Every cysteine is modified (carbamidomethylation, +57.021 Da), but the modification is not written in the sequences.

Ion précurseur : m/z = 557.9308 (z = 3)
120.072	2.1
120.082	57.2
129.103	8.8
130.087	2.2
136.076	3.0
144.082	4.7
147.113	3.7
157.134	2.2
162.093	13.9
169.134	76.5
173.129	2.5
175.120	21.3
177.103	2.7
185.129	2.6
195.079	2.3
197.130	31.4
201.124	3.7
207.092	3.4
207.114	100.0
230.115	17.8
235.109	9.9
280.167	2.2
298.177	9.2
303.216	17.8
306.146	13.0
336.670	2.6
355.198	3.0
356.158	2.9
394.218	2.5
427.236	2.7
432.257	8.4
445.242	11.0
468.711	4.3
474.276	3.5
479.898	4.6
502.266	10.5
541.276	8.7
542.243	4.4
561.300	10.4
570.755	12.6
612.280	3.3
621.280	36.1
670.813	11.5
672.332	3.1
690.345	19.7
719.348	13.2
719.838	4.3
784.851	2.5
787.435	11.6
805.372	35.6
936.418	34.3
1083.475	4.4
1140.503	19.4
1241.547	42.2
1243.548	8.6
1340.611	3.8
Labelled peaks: 120.082 [imm. F]; 169.134 [internal PV-CO]; 173.129 [internal VT-CO]; 175.120 [y1]; 197.130 [internal PV]; 201.124 [internal VT]; 207.114 [a2]; 235.109 [b2]; 280.167 [internal PVT-H2O]; 298.177 [internal PVT]; 303.216 [y2]; 306.146 [internal TGF]; 336.670 [y5-H2O++]; 355.198 [internal PVTG]; 432.257 [y3]; 468.711 [y7++]; 479.898 [y12+++]; 502.266 [internal PVTGF]; 542.243 [y8++]; 561.300 [y4]; 570.755 [y9++]; 612.280 [y10-H2O++]; 621.280 [y10++]; 670.813 [y11++]; 672.332 [y5-H2O]; 690.345 [y5]; 719.348 [y12++]; 805.372 [y6]; 936.418 [y7]; 1083.475 [y8]; 1140.503 [y9]; 1241.547 [y10]; 1340.611 [y11]
Interpretation: SFPVTGFMDEEEKR, probability 99%
Mods: none
Molecular formula: C73H110N18O25S
Calculated monoisotopic mass: 1670.7610 Da
Mass error: +5.7 ppm
Intensity explained: 83%
Protein's organism: Arabidopsis thaliana
Measured neutral mass: 1670.771 Da
Order not fixed by the main ion series: S1-F2

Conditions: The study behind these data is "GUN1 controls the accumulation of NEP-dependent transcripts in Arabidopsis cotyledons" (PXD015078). This one is from Arabidopsis thaliana. Conditions of this sample: strain: Col-0; genotype: wild type; material: seedlings (cotyledons); treatment: lincomycin; time: 6 days after sowing; extract: soluble protein fraction. Protease: trypsin. MS used: Q Exactive.